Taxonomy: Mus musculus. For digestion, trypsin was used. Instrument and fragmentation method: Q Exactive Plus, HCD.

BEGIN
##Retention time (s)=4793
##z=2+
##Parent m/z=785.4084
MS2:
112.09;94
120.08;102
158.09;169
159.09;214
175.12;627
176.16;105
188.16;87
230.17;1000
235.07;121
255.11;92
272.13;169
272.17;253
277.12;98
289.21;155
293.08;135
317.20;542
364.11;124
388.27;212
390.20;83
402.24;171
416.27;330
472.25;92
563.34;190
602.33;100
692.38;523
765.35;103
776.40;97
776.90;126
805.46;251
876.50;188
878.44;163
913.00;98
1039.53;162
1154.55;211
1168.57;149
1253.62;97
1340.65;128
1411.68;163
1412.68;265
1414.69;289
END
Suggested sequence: [+229.1629]-SVFEIAM[+31.9898]ELNR (90%)
Mods: a TMT 6/10/11-plex tag on the N-terminus and dioxidation on M7; Formula: C65[13C]4H113N16[15N]O22S; Calculated monoisotopic mass: 1568.8071 Da; Error: -3.1 ppm; Intensity explained: 77%; Backbone bonds with an ion: 9 of 10; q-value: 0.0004; From protein: Lipoamide acyltransferase component of branched-chain alpha-keto acid dehydrogenase complex, mitochondrial (Dbt, P53395); Location: 366-376; Taxon: Mus musculus; Measured neutral mass: 1568.802 Da; Stretches of unproven order: L9-N10
Annotated peaks: y1 at 175.12 | y3 at 402.24 | y6 at 765.35 | y7 at 878.44 | y9 at 1154.55 | y10 at 1253.62 | b1 at 317.20 | b2 at 416.27 | b3 at 563.34 | b4 at 692.38 | b5 at 805.46 | b6 at 876.50 | b7 at 1039.53 | b8 at 1168.57 | y1-17 at 158.09 | y2-17 at 272.13 | a1 at 289.21 | a2 at 388.27 | parent-18(2+) at 776.40 | parent-17(2+) at 776.90 | internal AM[+31.9898] at 235.07 | internal FE at 277.12 | internal M[+31.9898]E at 293.08 | internal AM[+31.9898]E at 364.11 | internal FEI at 390.20 | R-17 immonium at 112.09 | F immonium at 120.08 | tag ion at 230.17